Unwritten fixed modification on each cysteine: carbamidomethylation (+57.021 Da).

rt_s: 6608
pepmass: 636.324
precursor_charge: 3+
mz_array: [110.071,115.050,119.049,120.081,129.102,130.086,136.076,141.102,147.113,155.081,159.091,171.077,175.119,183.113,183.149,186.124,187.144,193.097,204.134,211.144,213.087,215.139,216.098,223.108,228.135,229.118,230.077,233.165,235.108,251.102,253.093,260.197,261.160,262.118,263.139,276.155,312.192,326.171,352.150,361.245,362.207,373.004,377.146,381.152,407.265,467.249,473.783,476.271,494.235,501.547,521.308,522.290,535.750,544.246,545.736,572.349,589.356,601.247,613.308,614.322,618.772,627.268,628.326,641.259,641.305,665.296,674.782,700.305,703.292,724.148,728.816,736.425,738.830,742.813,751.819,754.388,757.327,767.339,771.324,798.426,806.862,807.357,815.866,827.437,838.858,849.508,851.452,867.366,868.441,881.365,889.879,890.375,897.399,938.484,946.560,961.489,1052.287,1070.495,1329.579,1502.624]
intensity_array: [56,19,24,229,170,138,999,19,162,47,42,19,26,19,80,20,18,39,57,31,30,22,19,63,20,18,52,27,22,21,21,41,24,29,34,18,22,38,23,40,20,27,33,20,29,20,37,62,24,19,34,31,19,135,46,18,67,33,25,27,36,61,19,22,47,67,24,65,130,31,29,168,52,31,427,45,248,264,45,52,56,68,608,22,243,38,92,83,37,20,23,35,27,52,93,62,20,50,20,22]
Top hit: LNEHFLNTSDFLDTIK (99%)
Elemental formula: C86H131N21O28
Matched intensity: 29%
Bond coverage: 12 of 15
Protein's organism: Bos taurus
Neutral mass: 1905.950 Da
Annotated peaks: {"immonium H": 110.07, "immonium F": 120.08, "y1-H2O": 129.10, "y1-NH3": 130.09, "y1": 147.11, "b2": 228.14, "y2": 260.20, "y3": 361.25, "internal NEH": 381.15, "y4": 476.27, "b4": 494.24, "y5": 589.36, "a5": 613.31, "b5": 641.31, "y6": 736.43, "b6": 754.39, "b14-NH3^2+": 815.87, "y7": 851.45, "y8": 938.48}
Probably co-isolated: KHSQFIGYPITLFVEK/3 at m/z 636.35, with y2 276.16, y4 522.29, b7 798.43, y7 849.51, y8 946.56, b8 961.49

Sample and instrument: Sample origin: Bos taurus. The protease used was trypsin. Recorded with HCD fragmentation (instrument: Orbitrap Exploris 480).